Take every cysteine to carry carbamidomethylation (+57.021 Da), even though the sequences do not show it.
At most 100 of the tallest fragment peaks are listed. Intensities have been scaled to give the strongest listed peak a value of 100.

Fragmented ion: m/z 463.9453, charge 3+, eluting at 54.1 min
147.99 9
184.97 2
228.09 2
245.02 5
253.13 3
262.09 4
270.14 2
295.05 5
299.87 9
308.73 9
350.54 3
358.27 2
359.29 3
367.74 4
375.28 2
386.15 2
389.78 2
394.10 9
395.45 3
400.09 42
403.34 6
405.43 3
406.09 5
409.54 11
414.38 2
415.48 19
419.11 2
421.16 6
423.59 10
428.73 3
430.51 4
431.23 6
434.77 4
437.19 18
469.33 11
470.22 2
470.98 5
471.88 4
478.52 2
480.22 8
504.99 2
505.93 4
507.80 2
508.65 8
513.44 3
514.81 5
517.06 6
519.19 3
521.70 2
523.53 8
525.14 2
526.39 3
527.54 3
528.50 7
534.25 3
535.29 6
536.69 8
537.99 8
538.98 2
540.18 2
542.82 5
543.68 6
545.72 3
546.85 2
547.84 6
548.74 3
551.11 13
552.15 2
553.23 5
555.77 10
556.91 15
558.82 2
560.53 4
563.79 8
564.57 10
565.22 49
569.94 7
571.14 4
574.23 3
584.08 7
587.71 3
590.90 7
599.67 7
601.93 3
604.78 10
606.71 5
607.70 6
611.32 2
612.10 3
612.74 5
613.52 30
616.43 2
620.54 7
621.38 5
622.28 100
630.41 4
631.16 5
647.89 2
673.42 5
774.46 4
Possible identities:
1. LRAKFTKIGLNE [confident, 99%]
Chemical formula: C63H108N18O17 | Theoretical neutral mass: 1388.8140 Da | Share of listed intensity explained: 32% | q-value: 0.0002 | Taxon: Schizosaccharomyces pombe | Observed mass: 1388.814 Da | Residues whose order the peaks leave open: L1-R2, A3-K4, I8-G9
What each peak is: 147.99: y1 | 262.09: y2 | 270.14: b2 | 308.73: b5^2+ | 375.28: y3 | 423.59: b7^2+ | 469.33: b4 | 470.22: b4 13C | 508.65: b9^2+ | 555.77: b10-H2O^2+ | 565.22: b10^2+ | 616.43: b5 | 622.28: b11^2+ | 673.42: y6 | 774.46: y7

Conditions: Source species: Schizosaccharomyces pombe OY26. Sample details: strain: oy26; material: whole cell lysate; extract: in-gel digest with GluC. Enzyme: Glu-C. Mass spectrometer LTQ Orbitrap Elite, fragmentation CID. Fragments were measured at unit resolution, so match them within 0.5 m/z.